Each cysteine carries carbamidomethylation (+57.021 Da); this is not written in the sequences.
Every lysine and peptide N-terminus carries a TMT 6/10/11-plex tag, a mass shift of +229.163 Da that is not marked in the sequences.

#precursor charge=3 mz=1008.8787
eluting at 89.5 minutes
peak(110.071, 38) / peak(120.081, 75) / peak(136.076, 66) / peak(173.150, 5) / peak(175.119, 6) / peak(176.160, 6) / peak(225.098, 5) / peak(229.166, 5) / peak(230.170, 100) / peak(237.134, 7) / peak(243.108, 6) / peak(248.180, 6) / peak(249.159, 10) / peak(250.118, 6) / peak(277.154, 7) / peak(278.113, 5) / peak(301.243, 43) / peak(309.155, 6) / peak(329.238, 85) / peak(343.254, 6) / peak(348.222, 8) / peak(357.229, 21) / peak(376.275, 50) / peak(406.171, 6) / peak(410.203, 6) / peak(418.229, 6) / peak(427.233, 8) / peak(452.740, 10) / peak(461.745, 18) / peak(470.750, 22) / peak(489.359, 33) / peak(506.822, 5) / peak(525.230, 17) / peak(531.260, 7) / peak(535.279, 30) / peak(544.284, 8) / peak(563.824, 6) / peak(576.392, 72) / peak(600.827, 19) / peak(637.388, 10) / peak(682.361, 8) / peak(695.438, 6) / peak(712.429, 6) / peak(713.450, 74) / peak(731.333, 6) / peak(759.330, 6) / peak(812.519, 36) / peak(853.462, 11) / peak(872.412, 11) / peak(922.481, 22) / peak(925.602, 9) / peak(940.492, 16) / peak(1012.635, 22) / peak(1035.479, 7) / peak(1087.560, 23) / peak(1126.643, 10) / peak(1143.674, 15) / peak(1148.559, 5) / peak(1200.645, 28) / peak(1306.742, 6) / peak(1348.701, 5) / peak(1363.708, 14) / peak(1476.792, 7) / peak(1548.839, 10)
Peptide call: VPPNTDSFLYLGANYMSIVHSLK, probability 0.99
PTMs: only the fixed ones
Formula: C134[13C]8H220N30[15N]2O38S
Measured neutral mass: 3023.614 Da
Order taken from the database: P2-N4, T5-D6, G12-N14
What each peak is: tag ion (230.170) | b1 (329.238) | Imm-F (120.081) | y4 (713.450) | y3 (576.392) | Imm-Y (136.076) | y1 (376.275) | a1 (301.243) | Imm-H (110.071) | y5 (812.519) | y2 (489.359) | b9 (1200.645) | b8 (1087.560) | b7-H2O (922.481) | y7 (1012.635) | y4++ (357.229) | int PPNTD (525.230) | b7 (940.492) | y8 (1143.674) | b10 (1363.708) | b6 (853.462) | y8-NH3 (1126.643) | b4 (637.388) | y12 (1548.839) | int LY-CO (249.159) | y6 (925.602) | y4-H2O++ (348.222) | b11 (1476.792) | int VH (237.134) | int LY (277.154) | int PPNT (410.203) | int PPN (309.155) | int GANY (406.171) | int NY-CO (250.118) | int GAN (243.108) | y4-H2O (695.438) | y9 (1306.742) | y8-NH3++ (563.824) | int NY (278.113) | int HS (225.098) | y22++ (1348.701) | y7++ (506.822)

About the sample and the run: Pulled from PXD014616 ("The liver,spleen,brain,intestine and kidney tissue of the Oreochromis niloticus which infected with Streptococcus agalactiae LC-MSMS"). The sample is from Oreochromis niloticus niloticus. Sample details: fraction: 10. Digestion protease: trypsin. Instrument used: Q Exactive. Fragmentation used: HCD.